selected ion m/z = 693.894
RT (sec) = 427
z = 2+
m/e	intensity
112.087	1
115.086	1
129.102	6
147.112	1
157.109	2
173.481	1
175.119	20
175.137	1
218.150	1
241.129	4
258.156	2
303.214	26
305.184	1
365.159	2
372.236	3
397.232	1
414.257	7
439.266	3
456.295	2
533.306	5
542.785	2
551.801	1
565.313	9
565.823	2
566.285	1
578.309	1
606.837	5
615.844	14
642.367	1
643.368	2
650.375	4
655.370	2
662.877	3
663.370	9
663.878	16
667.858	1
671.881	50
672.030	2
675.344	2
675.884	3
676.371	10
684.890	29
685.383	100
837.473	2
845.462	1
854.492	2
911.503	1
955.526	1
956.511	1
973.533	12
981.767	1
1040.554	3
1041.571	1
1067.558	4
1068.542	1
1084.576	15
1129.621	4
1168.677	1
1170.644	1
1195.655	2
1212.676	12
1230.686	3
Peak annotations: y1 = 175.119, y2 = 303.214, y4 = 533.306, y8 = 973.533, y9 = 1129.621, y9(2+) = 565.313, y10(2+) = 643.368, b2 = 258.156, b3 = 414.257, b7 = 854.492, b8 = 955.526, b9 = 1084.576, b9(2+) = 542.785, b10 = 1212.676, b10(2+) = 606.837, y1-H2O = 157.109, y8-NH3 = 956.511, b2-NH3 = 241.129, b3-NH3 = 397.232, b7-NH3 = 837.473, b9-NH3 = 1067.558, b10-NH3 = 1195.655, precursor-H2O(2+) = 684.890, precursor-NH3(2+) = 685.383, R-NH3 immonium = 112.087
What it could be:
1) TRRPLTETEKR: almost certain
Mods: none; Calculated mass: 1385.7739 Da; Bond coverage: 7 of 10; From protein: peptide-methionine (R)-S-oxide reductase (Amuc_1329, B2UKN0); Protein's organism: Akkermansia muciniphila; Observed mass: 1385.773 Da; Order not fixed by the main ion series: P4-E7

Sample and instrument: Sample species: Akkermansia muciniphila ATCC BAA-835. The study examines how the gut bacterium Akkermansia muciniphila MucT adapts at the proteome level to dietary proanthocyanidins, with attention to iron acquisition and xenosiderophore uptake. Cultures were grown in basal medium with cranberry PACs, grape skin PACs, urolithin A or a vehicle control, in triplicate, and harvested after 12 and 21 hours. The sample: strain: MucT (ATCC BAA-835); material: cells; medium: basal medium; treatment: vehicle control; time: 21 h. Protease for the digest: trypsin. Acquisition: HCD on Orbitrap Exploris 480.